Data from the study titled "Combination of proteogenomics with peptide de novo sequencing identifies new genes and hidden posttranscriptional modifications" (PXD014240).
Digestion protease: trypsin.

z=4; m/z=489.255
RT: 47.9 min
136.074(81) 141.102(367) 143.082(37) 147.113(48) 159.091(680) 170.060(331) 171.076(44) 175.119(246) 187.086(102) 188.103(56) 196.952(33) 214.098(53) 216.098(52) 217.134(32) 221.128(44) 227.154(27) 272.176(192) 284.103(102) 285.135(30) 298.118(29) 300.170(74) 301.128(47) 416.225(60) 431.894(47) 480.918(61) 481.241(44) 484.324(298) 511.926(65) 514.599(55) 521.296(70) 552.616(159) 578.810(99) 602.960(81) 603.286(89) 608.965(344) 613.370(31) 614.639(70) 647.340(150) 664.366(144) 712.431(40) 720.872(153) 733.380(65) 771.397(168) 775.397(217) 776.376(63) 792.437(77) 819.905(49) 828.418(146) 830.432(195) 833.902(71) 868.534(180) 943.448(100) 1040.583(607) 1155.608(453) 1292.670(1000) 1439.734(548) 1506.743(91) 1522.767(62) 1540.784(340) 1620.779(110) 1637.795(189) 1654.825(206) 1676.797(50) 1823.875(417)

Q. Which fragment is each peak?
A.
- 175.12: y1
- 484.32: y4
- 613.37: y5
- 712.43: y6
- 868.53: y7
- 1040.58: y9
- 1155.61: y10
- 1292.67: y11
- 1439.73: y12
- 1540.78: y13
- 1654.83: y14
- 300.17: b2
- 1522.77: y13-H2O
- 1637.80: y14-NH3
- 1823.88: y15-NH3
- 272.18: a2
- 188.10: internal NT-CO
- 216.10: internal NT
- 285.14: internal FH
- 301.13: internal WN
- 159.09: immonium W

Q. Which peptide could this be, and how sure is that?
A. LWNTFHDGDRVEPIVR
Confidence: 98%
Alternatives: none close

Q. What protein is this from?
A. NADP-dependent oxidoreductase domain-containing protein (SMACR_04649, A0A8S8ZGR5), residues 190 to 205.

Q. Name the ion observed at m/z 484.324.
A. At m/z 484.324 the ion is y4, which denotes the last 4 residues (PIVR), charge 1+.

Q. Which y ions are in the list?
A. y1, y4, y5, y6, y7, y9, y10, y11, y12, y13 and y14.